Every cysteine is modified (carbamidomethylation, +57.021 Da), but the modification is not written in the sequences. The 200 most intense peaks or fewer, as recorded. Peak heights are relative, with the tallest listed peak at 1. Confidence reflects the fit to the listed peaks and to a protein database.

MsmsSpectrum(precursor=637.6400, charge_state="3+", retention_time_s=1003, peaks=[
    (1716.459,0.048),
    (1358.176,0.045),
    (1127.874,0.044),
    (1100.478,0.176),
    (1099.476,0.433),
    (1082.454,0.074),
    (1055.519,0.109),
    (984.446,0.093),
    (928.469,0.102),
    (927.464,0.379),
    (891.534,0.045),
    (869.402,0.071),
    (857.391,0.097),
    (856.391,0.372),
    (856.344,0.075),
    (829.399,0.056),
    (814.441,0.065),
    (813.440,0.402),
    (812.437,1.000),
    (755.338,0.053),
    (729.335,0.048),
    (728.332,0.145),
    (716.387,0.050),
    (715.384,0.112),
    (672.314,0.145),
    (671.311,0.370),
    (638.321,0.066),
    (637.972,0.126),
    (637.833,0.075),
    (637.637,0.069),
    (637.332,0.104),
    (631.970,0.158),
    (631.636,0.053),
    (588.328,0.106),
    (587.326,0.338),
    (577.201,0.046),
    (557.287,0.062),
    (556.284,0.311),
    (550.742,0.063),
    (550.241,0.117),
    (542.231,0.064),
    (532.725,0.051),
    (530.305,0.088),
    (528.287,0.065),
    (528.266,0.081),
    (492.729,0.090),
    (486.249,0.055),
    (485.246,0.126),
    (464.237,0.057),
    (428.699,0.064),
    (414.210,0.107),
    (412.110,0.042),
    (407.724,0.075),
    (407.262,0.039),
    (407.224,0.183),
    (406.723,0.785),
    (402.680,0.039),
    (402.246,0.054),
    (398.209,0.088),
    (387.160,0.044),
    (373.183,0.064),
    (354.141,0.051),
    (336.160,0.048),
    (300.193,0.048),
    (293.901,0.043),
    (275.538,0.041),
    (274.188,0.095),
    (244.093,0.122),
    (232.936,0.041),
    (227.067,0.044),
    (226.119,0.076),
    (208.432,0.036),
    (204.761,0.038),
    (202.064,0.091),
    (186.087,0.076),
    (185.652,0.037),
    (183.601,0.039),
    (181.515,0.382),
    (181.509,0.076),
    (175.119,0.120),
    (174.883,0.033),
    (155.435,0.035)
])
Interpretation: RGAEAADGQQDPQGQQVR
Estimated probability: 99%
Precursor mass error: -0.5 ppm; Intensity explained: 80%; Bond coverage: 14 of 17; Order not shown by the fragments: R1-E4
Ion assignments:
m/z 175.119: y1
m/z 186.087: internal GQ
m/z 226.119: internal PQ
m/z 244.093: internal QD
m/z 274.188: y2
m/z 336.160: b7(2+)
m/z 398.209: y7-NH3(2+)
m/z 402.246: y3
m/z 406.723: y7(2+)
m/z 407.224: y7(2+) iso1
m/z 407.724: y7(2+) iso2
m/z 414.210: b4
m/z 428.699: b9(2+)
m/z 464.237: y8(2+)
m/z 485.246: b5
m/z 486.249: b5 iso1
m/z 492.729: b10(2+)
m/z 528.266: y9(2+)
m/z 528.287: a6
m/z 530.305: y4
m/z 550.241: b11(2+)
m/z 550.742: b11(2+) iso1
m/z 556.284: b6
m/z 557.287: b6 iso1
m/z 587.326: y5
m/z 588.328: y5 iso1
m/z 631.636: precursor-H2O(3+)
m/z 631.970: precursor-NH3(3+)
m/z 637.637: precursor(3+)
m/z 637.972: precursor(3+) iso1
m/z 671.311: b7
m/z 672.314: b7 iso1
m/z 715.384: y6
m/z 716.387: y6 iso1
m/z 728.332: b8
m/z 729.335: b8 iso1
m/z 755.338: b15(2+)
m/z 812.437: y7
m/z 813.440: y7 iso1
m/z 814.441: y7 iso2
m/z 856.391: b9
m/z 857.391: b9 iso1
m/z 927.464: y8
m/z 928.469: y8 iso1
m/z 984.446: b10
m/z 1055.519: y9
m/z 1082.454: b11-NH3
m/z 1099.476: b11
m/z 1100.478: b11 iso1

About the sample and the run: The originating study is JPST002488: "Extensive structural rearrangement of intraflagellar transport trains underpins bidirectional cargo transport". Sample organism: Chlamydomonas reinhardtii. Experimental condition: strain: CC-4422 (dhc1b-3, mt+); genotype: dhc1b-3 temperature-sensitive dynein-2 heavy chain mutant; material: cilia; treatment: 34 °C for 10 hours, in situ DSSO cross-linking; medium: Tris-acetate-phosphate (TAP); extract: DSSO cross-linked peptides, size exclusion chromatography fraction; fraction: SEC B12. The protease used was trypsin. MS instrument: Orbitrap Eclipse.